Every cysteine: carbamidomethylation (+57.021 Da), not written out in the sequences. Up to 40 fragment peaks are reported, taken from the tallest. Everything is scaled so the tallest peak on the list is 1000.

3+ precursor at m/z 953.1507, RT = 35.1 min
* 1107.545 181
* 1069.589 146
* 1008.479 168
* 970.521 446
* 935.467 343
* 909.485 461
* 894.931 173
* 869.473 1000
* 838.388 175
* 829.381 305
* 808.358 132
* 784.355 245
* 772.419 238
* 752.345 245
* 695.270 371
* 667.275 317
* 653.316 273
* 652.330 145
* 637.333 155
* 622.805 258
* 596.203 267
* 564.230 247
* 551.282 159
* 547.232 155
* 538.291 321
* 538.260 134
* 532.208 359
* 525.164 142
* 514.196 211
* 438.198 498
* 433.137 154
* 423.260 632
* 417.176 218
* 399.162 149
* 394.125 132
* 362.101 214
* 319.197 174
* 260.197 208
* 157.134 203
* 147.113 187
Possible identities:
- AISEHVENAGVHSGDATLVTPPQDITAK, 0.90
Mods: none | Molecular formula: C122H197N35O44 | Theoretical neutral mass: 2856.4254 Da | Protein match: Multifunctional protein CAD (CAD, P27708) | Location: 1150-1177 | Taxon: Homo sapiens | Neutral mass: 2856.430 Da
Peaks accounted for: y1 = 147.113, a2 = 157.134, y3 = 319.197, internal-PPQD = 438.198, b5 = 538.260, internal-PPQDI = 551.282, b12^2 = 622.805, b6 = 637.333, internal-PPQDIT = 652.330, b15^2 = 752.345, y7 = 772.419, b17-H2O^2 = 829.381, b17^2 = 838.388, y8 = 869.473, b18^2 = 894.931, b19-H2O^2 = 935.467, y9 = 970.521, b10 = 1008.479, y10 = 1069.589, b11 = 1107.545

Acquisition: Sample: Homo sapiens. Sample details: clinical group: histologically normal; time: adult; material: monocytes; extract: basic reversed-phase peptide fractionation; method: basic reversed-phase fractionation, LTQ Orbitrap Elite; fraction: 04. Note that fragmentation was by HCD.